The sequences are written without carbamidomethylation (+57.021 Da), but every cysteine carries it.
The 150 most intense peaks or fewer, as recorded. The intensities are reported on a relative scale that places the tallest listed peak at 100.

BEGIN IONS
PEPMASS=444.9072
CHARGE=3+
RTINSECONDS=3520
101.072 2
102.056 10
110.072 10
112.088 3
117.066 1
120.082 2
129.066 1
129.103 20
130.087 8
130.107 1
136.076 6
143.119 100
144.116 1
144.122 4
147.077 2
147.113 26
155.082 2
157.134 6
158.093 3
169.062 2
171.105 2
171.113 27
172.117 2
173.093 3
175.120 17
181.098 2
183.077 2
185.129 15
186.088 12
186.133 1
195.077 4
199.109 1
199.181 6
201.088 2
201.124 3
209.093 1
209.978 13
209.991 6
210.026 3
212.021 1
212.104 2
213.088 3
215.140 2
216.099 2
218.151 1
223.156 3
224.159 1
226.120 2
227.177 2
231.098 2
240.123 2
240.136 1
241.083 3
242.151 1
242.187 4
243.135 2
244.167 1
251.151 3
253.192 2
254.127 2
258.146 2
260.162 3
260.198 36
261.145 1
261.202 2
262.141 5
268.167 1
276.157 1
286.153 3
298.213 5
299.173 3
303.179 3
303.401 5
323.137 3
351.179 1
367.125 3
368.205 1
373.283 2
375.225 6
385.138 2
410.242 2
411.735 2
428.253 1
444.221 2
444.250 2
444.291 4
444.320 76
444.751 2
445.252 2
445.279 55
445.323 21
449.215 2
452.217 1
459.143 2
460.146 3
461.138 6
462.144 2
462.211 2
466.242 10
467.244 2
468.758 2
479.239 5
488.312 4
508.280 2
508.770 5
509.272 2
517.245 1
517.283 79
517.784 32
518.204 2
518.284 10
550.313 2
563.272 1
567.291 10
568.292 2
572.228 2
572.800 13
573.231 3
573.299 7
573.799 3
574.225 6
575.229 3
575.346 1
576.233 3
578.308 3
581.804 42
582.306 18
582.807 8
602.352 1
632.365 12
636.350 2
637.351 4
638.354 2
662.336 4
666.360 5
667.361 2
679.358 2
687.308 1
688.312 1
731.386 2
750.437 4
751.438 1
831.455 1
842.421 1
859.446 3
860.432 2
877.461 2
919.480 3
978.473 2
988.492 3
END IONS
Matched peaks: 175.120 is y1 +R | 303.179 is y2 +Q | 466.242 is y3 +Y | 567.291 is y4 +T | 666.360 is y5 +V | 411.735 is y6^2+ +R | 468.758 is y7^2+ +N | 517.283 is y8^2+ +P | 581.804 is y9^2+ +E | 171.113 is b2 +GI | 158.093 is y1-NH3 | 286.153 is y2-NH3 | 449.215 is y3-NH3 | 919.480 is y7-NH3 | 508.280 is y8-H2O^2+ | 508.770 is y8-NH3^2+ | 572.800 is y9-H2O^2+ | 143.119 is a2 | 201.124 is int. VT | 212.104 is int. PN | 215.140 is int. IE-CO | 243.135 is int. IE | 368.205 is int. PNR | 731.386 is int. PNRVTY | 101.072 is immonium Q | 102.056 is immonium E | 112.088 is immonium R-NH3 | 136.076 is immonium Y | 144.122 is a2 13C | 172.117 is b2 13C | 467.244 is y3 13C | 509.272 is y8-NH3^2+ 13C | 517.784 is y8^2+ 13C | 518.284 is y8^2+ 13C2 | 568.292 is y4 13C | 573.299 is y9-H2O^2+ 13C | 573.799 is y9-H2O^2+ 13C2 | 582.306 is y9^2+ 13C | 582.807 is y9^2+ 13C2 | 667.361 is y5 13C
Ranking:
  GIEPNRVTYQR (prob. 0.99)
PTMs: none
Precursor mass error: +3.9 ppm
Bonds covered: 9 of 10
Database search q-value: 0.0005
Stretches of unproven order: G1-I2

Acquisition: Sample organism: Drosophila melanogaster. Larvae grown on holidic food with light or isotope-labelled serine; total larval proteins reduced, alkylated, trypsin-digested, desalted on C18; LC-MS/MS on Q Exactive HF. Protein cleavage by trypsin. Fragmentation method: HCD.